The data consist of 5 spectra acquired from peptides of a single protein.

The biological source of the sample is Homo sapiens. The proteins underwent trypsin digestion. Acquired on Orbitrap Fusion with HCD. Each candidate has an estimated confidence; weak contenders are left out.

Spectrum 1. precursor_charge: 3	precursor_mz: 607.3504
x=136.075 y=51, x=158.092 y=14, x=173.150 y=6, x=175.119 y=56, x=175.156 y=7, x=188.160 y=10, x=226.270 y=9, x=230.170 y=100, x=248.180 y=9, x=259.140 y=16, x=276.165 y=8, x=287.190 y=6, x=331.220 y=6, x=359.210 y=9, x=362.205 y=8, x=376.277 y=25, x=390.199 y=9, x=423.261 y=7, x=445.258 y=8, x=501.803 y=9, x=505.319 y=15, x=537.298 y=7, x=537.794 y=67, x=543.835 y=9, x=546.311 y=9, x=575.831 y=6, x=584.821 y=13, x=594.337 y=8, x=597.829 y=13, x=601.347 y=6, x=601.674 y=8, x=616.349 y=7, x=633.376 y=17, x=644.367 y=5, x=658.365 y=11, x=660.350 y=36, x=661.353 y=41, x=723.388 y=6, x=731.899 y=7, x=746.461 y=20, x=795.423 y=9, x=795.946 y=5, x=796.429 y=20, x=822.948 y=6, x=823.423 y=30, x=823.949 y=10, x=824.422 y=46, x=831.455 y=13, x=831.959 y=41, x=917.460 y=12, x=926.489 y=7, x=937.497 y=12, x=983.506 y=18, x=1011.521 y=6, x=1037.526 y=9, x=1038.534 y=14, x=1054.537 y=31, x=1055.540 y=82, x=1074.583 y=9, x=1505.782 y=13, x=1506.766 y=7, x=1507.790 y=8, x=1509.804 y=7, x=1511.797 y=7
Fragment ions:
y1 376.277
y2 505.319
y3 633.376
y4 746.461
b1 359.210
b3²⁺ 423.261
b5 1074.583
b5²⁺ 537.794
b6²⁺ 594.337
b7²⁺ 658.365
y3-NH3 616.349
a1 331.220
prec-H2O³⁺ 601.347
prec-NH3³⁺ 601.674
cleaved tag 230.170
Leading candidate: [TMT6plex]-EK[TMT6plex]ENDLQEK[TMT6plex] (0.99)

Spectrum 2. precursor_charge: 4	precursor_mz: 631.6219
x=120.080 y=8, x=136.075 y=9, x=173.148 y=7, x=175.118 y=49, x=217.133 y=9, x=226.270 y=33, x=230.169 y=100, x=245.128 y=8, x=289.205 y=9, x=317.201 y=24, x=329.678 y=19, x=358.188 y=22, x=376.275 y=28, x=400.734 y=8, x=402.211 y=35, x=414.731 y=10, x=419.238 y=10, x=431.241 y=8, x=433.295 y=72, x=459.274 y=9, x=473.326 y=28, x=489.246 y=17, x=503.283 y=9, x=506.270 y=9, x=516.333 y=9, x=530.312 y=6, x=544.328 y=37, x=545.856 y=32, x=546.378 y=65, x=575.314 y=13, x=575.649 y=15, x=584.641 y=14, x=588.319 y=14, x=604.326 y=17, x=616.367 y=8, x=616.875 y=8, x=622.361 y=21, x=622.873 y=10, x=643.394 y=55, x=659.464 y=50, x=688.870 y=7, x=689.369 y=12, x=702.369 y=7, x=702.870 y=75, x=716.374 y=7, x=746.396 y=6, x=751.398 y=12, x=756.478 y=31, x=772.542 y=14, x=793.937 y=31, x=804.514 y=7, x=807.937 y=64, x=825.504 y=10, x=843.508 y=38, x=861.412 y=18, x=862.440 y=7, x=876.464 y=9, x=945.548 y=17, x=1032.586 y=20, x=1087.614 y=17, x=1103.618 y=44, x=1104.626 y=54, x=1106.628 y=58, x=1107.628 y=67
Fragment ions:
y1 376.275
y2 433.295
y3 546.378
y4 659.464
y5 772.542
b2 459.274
b3 588.319
b4 689.369
b5 746.396
b6 861.412
b9²⁺ 702.870
b10²⁺ 751.398
b11²⁺ 807.937
b12²⁺ 876.464
b12³⁺ 584.641
int. EGK[TMT6plex] 544.328
cleaved tag 230.169
Leading candidate: [TMT6plex]-TQETGDEGK[TMT6plex]PLHLLIGK[TMT6plex] (0.99)

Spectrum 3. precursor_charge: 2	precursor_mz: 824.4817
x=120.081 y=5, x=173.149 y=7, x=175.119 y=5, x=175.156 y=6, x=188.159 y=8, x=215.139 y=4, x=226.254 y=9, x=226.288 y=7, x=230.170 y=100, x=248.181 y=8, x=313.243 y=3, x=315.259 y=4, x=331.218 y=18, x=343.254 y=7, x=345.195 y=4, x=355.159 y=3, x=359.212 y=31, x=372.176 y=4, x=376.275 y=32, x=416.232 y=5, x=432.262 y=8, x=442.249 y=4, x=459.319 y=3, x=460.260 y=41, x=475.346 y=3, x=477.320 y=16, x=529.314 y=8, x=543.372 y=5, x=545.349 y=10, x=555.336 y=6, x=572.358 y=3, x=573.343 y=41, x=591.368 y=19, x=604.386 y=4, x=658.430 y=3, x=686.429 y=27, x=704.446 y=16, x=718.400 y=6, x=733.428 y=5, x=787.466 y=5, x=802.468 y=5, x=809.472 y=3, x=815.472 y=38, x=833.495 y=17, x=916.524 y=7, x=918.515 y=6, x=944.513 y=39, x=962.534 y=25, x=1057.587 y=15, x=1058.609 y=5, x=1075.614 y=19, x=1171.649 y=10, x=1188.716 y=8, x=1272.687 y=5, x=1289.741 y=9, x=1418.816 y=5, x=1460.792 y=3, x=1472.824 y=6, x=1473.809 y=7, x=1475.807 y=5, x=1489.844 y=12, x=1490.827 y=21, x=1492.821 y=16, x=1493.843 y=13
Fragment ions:
y1 376.275
y2 477.320
y3 591.368
y4 704.446
y5 833.495
y6 962.534
y7 1075.614
y8 1188.716
y9 1289.741
b1 359.212
b2 460.260
b3 573.343
b4 686.429
b5 815.472
b6 944.513
b7 1057.587
b8 1171.649
b9 1272.687
y2-H2O 459.319
y7-NH3 1058.609
y7-H2O²⁺ 529.314
b2-H2O 442.249
b3-H2O 555.336
a1 331.218
a2 432.262
a3 545.349
a4 658.430
int. TI 215.139
int. IEE 372.176
cleaved tag 230.170
Leading candidate: [TMT6plex]-ETIIEELNTK[TMT6plex] (0.99)

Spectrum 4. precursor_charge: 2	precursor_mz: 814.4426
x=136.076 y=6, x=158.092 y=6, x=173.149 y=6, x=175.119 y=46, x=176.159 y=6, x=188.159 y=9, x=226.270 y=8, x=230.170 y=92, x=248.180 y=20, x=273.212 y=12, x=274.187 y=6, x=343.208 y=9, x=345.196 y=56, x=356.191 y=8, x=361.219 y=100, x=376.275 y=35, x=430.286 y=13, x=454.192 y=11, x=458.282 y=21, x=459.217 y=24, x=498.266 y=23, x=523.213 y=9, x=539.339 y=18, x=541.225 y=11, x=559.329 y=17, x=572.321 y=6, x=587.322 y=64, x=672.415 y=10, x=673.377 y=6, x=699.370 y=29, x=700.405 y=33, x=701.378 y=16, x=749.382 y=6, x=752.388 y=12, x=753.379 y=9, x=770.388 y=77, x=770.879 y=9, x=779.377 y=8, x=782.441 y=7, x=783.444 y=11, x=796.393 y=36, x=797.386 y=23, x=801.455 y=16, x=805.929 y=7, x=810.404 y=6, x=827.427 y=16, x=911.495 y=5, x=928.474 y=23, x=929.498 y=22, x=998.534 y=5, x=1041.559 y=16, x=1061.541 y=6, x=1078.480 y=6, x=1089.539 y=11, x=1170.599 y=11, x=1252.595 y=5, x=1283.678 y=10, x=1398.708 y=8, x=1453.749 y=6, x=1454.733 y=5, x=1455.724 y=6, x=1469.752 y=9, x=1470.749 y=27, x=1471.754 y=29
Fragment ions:
y1 376.275
y2 539.339
y3 699.370
y4 827.427
y5 928.474
y6 1041.559
y7 1170.599
y8 1283.678
b1 345.196
b2 458.282
b3 587.322
b4 700.405
b5 801.455
b7 1089.539
b8 1252.595
y4-NH3 810.404
b5-H2O 783.444
b6-H2O 911.495
a2 430.286
a3 559.329
a4 672.415
a7 1061.541
prec-NH3²⁺ 805.929
immonium Y 136.076
cleaved tag 230.170
Leading candidate: [TMT6plex]-DLELTQC[Carbamidomethyl]YK[TMT6plex] (0.99)

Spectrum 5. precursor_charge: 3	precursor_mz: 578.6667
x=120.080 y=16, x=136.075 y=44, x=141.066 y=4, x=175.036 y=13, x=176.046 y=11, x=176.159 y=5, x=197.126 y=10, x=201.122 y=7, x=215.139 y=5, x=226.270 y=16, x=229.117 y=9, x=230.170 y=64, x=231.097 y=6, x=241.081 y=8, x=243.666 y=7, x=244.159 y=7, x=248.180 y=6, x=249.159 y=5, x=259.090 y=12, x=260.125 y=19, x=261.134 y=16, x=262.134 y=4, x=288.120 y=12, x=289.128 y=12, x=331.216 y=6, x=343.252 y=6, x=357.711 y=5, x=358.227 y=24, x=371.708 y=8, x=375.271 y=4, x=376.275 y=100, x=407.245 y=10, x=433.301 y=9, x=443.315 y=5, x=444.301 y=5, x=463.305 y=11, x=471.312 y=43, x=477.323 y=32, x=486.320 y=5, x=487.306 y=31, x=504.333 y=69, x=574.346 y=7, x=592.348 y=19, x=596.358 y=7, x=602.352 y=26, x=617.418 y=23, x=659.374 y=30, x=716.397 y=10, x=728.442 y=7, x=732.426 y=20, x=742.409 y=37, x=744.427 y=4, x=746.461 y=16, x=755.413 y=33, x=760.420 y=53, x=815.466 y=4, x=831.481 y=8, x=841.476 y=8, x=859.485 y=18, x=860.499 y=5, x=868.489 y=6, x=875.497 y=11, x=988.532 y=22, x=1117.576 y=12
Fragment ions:
y1 376.275
y2 504.333
y3 617.418
y4 746.461
y5 875.497
b1 358.227
b2 471.312
b3 602.352
b4 659.374
b5 760.420
b6 859.485
b7 988.532
b8 1117.576
y2-H2O 486.320
y2-NH3 487.306
y2-NH3²⁺ 244.159
y4-H2O 728.442
b5-H2O 742.409
b6-H2O 841.476
a2 443.315
a5 732.426
int. TV 201.122
int. VE 229.117
int. EE-CO 231.097
int. EE-H2O 241.081
int. EE 259.090
cleaved tag 230.170
Leading candidate: [TMT6plex]-QLMGTVEELQK[TMT6plex] (0.99)

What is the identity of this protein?
A-kinase anchor protein 9 (AKAP9, Q99996).